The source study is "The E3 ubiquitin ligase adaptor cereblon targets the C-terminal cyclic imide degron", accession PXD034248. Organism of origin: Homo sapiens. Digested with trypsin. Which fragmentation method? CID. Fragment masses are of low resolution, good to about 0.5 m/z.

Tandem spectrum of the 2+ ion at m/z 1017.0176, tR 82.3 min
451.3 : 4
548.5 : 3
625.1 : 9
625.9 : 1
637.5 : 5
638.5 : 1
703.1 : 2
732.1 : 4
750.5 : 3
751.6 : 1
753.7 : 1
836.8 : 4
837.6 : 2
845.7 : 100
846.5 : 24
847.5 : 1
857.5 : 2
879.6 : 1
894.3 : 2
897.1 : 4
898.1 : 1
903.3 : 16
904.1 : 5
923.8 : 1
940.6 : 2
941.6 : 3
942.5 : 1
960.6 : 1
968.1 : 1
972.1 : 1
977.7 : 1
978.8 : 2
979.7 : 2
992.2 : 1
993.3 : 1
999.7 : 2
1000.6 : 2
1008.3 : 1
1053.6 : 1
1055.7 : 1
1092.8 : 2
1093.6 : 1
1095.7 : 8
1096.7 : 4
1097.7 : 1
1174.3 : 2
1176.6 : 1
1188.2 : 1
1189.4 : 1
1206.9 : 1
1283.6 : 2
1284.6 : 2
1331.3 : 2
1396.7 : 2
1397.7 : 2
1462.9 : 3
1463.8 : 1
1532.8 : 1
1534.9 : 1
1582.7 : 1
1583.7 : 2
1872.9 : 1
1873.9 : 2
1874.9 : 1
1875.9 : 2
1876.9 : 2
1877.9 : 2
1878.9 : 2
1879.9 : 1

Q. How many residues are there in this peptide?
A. Its length is 15 residues.

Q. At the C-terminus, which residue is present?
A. Lysine, i.e. K.

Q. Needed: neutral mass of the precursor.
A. 2032.021 Da, calculated as (m/z − 1.00728) × 2.

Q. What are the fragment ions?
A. 451.3: y1+, 637.5: y2+, 750.5: y3+, 978.8: y5+, 625.1: y7++, 845.7: y12++, 903.3: y13++, 941.6: b9+, 836.8: y12-H2O++, 638.5: y2+ iso1, 751.6: y3+ iso1, 942.5: b9+ iso1, 979.7: y5+ iso1

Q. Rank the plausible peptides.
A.
1. [Acetyl]-ADDPSAADRNVEIWK[TMTpro]	confident, 99%

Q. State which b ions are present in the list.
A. b9.

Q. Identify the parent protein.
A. Eukaryotic peptide chain release factor subunit 1 (ETF1, P62495), residues 2 to 16.